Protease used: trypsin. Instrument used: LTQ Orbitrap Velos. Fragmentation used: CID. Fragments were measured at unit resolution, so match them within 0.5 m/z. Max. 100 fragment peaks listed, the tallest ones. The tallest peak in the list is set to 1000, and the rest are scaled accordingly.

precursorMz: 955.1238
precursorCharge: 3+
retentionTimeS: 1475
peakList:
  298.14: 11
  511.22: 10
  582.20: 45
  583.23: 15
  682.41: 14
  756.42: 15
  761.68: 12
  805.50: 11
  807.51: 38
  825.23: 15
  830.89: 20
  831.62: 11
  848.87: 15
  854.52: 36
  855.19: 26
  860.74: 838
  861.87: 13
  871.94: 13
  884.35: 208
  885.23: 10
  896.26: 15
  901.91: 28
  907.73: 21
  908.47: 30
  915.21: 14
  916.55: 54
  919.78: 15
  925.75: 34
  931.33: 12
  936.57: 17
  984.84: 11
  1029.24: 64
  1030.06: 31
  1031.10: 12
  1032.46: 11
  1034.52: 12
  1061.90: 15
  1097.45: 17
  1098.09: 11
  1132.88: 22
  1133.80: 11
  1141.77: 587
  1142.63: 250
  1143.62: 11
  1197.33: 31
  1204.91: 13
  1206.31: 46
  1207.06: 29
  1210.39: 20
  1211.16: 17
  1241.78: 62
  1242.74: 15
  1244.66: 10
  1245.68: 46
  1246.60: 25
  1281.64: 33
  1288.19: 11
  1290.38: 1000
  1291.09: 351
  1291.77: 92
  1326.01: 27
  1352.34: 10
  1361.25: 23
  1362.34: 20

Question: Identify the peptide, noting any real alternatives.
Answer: AAAAPAEPQPQPQEDAKEKTPETTSEAA, probability 99%

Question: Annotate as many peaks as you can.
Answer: b9 at 807.51, y24³⁺ at 860.74, y25³⁺ at 884.35, y17²⁺ at 916.55, y19²⁺ at 1029.24, y21²⁺ at 1141.77, y22-H2O²⁺ at 1197.33, y22²⁺ at 1206.31, y23²⁺ at 1241.78, y24²⁺ at 1290.38, y12 at 1291.77, y25²⁺ at 1326.01, y26²⁺ at 1361.25

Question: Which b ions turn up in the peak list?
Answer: b9.

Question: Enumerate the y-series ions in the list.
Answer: y12, y17, y19, y21, y22, y23, y24, y25 and y26.

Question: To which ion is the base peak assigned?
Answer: For m/z 1290.38, the assignment is y24²⁺: the last 24 residues (PAEPQPQPQEDAKEKTPETTSEAA), charge 2+.